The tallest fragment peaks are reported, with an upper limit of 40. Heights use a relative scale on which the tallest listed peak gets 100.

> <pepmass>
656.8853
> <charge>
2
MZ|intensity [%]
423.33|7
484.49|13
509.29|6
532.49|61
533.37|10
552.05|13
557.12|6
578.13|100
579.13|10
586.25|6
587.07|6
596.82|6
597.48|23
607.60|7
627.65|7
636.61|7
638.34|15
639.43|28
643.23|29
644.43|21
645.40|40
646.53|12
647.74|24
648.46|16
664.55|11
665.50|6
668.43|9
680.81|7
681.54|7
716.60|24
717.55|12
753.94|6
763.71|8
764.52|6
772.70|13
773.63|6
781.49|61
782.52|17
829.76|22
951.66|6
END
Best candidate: ASPEVLALPFIR (confidence 0.90)
Modified residues: none
Molecular formula: C62H101N15O16
Precursor error: +0.7 ppm
Share of listed intensity explained: 60%
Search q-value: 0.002
Observed mass: 1311.756 Da
Peak assignments: y10^2 at 578.13; y4 at 532.49; b8 at 781.49; y5 at 645.40; y6 at 716.60; b6 at 597.48; y7 at 829.76; b8 iso1 at 782.52; b5 at 484.49; y6 iso1 at 717.55; y5 iso1 at 646.53; y4 iso1 at 533.37; b7 at 668.43; b8-18 at 763.71; y5-18 at 627.65

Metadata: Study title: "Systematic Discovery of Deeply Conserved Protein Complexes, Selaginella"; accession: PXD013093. The sample derives from Selaginella moellendorffii. Experimental condition: run type: fraction series; material: green tissue; extract: native protein extract, size exclusion chromatography; fraction: SEC fraction 33. Digestion was done with trypsin. Source instrument: Orbitrap Fusion Lumos. Fragment masses are of low resolution, good to about 0.5 m/z.